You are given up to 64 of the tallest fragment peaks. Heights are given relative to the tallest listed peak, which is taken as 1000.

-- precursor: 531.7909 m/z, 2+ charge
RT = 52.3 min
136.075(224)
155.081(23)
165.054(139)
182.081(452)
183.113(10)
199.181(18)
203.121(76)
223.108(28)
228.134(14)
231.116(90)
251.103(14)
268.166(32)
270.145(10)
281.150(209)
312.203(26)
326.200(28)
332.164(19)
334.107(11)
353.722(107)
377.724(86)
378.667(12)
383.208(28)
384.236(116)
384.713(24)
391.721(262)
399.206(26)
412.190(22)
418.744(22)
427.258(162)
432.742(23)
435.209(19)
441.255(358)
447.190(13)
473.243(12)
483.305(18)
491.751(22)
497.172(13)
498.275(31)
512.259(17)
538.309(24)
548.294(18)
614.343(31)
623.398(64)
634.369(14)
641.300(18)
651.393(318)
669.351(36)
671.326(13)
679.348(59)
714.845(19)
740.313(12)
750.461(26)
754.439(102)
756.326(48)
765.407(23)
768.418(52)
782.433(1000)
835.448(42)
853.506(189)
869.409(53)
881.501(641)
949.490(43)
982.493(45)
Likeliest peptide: LNRPGIMVY (very strong)
Error: -1.8 ppm
Cleavages seen: 7 of 8
Measured neutral mass: 1061.567 Da
Stretches of unproven order: P4-G5
Annotated peaks:
y1	182.081
y2	281.150
y3	412.190
y6	679.348
y7	835.448
y8	949.490
b2	228.134
b3	384.236
b5	538.309
b6	651.393
b6^2	326.200
b7	782.433
b7^2	391.721
b8	881.501
b8^2	441.255
b6-NH3	634.369
b7-NH3	765.407
b7-NH3^2	383.208
b8-NH3^2	432.742
a6	623.398
a7	754.439
a8	853.506
int PG	155.081
int MV-CO	203.121
int MV	231.116
int PGI	268.166
int PGIM	399.206
int PGIMV	498.275
immonium Y	136.075

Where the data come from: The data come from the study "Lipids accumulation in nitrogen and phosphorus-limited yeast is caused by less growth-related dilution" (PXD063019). The study's record names Yarrowia lipolytica and Rhodotorula toruloides. The sample: strain: IFO0880; material: cells; method: label-free data-dependent acquisition, Orbitrap Fusion Lumos. The digesting enzyme was trypsin. MS/MS fragmentation: HCD.